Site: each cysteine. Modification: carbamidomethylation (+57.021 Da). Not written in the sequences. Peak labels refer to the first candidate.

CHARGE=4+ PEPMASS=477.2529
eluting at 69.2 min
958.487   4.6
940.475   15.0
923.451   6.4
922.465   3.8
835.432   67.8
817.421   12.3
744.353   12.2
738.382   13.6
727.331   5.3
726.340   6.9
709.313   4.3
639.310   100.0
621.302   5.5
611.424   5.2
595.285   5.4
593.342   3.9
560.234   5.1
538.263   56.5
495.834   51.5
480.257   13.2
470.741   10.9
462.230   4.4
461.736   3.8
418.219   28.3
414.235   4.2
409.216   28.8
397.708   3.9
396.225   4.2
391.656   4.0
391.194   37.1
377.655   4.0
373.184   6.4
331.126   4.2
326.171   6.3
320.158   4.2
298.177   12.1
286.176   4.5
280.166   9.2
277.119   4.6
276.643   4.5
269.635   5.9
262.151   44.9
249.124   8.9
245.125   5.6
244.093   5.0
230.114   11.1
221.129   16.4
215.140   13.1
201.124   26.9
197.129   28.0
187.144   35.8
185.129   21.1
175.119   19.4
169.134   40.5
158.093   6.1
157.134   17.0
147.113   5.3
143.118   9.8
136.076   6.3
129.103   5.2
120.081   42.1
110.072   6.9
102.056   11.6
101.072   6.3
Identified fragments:
101.072 Q immonium
102.056 E immonium
120.081 F immonium
157.134 a2
158.093 y1-NH3
169.134 internal PV-CO
175.119 y1
185.129 b2
187.144 internal IT-CO
197.129 internal PV
201.124 internal VT
215.140 internal IT
221.129 internal TF-CO
230.114 internal TQ
244.093 internal NE
245.125 y2-NH3
249.124 internal TF
262.151 y2
269.635 y4²⁺
277.119 internal FE
280.166 internal PVT-H2O
286.176 b3
298.177 internal PVT
320.158 y5²⁺
331.126 internal SNE
373.184 y3-H2O
391.194 y3
396.225 b4-H2O
409.216 y7-H2O²⁺
414.235 b4
418.219 y7²⁺
538.263 y4
621.302 y5-H2O
639.310 y5
726.340 b7-H2O
727.331 b7-NH3
738.382 y6
744.353 b7
817.421 y7-H2O
835.432 y7
940.475 b9-H2O
958.487 b9
Peptide call: LATQSNEITIPVTFESR (99%)
Modifications: none
Chemical formula: C83H136N22O29
Calculated monoisotopic mass: 1904.9844 Da
Error: -1.0 ppm
Matched intensity: 82%
Protein's organism: Homo sapiens
Neutral mass: 1904.982 Da
Order not shown by the fragments: L1-A2, S5-E7, I8-T9

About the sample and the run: The sample was taken from Homo sapiens. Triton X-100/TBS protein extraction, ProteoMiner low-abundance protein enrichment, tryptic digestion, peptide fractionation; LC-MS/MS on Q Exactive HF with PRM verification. Recorded for this sample: material: kidney tissue; method: LC-MS/MS, Q Exactive HF. Protein cleavage by trypsin. Fragmentation = HCD.